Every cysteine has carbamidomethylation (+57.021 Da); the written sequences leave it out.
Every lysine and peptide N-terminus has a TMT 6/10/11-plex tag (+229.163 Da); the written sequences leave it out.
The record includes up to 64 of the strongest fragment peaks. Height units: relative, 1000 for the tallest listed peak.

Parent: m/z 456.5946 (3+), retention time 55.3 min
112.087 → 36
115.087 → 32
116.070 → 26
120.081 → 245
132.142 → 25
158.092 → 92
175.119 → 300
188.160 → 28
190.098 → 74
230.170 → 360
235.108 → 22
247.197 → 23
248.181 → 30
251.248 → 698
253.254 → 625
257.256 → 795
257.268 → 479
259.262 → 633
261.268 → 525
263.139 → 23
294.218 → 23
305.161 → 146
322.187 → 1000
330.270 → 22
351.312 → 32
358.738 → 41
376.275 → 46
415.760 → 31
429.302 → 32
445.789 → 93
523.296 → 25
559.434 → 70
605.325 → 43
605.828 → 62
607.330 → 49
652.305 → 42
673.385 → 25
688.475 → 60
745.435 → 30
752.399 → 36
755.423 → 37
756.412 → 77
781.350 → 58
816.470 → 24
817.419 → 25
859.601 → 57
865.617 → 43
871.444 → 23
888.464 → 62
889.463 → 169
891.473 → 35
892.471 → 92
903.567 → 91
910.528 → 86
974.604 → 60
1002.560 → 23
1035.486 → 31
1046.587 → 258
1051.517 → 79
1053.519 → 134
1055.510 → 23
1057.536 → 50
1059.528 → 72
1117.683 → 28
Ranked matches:
  KENTDFR [confident, 98%]
PTMs: only the fixed ones; Mass error: +0.7 ppm; Intensity explained: 32%; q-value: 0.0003; From protein: Na(+)/H(+) exchange regulatory cofactor NHE-RF1 (MGAL_10B090183, A0A8B6EU84); Organism: Mytilus galloprovincialis; Neutral mass: 1366.762 Da
Marked peaks: 112.09 imm(R-NH3), 120.08 imm(F), 158.09 y1-NH3, 175.12 y1, 230.17 intact tag, 294.22 b1^2, 305.16 y2-NH3, 322.19 y2, 358.74 b2^2, 415.76 b3^2, 559.43 a1, 652.31 y5, 688.48 a2, 781.35 y6, 1046.59 b5

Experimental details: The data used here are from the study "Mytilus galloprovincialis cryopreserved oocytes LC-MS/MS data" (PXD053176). The sample was prepared from Mytilus galloprovincialis. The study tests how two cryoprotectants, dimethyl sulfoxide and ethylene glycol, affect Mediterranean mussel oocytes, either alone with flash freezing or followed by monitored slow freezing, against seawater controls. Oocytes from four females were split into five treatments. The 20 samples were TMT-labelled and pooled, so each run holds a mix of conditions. Proteins were proteolysed with trypsin. The measurements were made on LTQ Orbitrap Elite.